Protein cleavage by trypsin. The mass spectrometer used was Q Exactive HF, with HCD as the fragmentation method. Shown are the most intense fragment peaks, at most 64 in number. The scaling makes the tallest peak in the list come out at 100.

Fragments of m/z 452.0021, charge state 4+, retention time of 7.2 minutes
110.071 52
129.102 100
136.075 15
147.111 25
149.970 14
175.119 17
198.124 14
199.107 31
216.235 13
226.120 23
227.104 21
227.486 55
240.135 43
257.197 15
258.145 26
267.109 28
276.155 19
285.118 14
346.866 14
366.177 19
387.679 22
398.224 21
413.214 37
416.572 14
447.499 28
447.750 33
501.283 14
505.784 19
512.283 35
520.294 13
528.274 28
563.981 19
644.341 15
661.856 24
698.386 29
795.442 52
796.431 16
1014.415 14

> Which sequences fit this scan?
PEKKPQSSKPSVVHEK, probability 0.99

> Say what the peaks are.
147.111 (y1), 276.155 (y2), 413.214 (y3), 512.283 (y4), 698.386 (y6), 661.856 (y12(2+)), 227.104 (b2), 795.442 (b7), 398.224 (b7(2+)), 505.784 (b9(2+)), 129.102 (y1-H2O), 258.145 (y2-H2O), 199.107 (a2), 447.499 (precursor-H2O(4+)), 447.750 (precursor-NH3(4+)), 198.124 (PQ-CO internal), 226.120 (PQ internal), 257.197 (KK internal), 267.109 (HE internal), 366.177 (VHE internal), 528.274 (PQSSK internal), 110.071 (immonium H)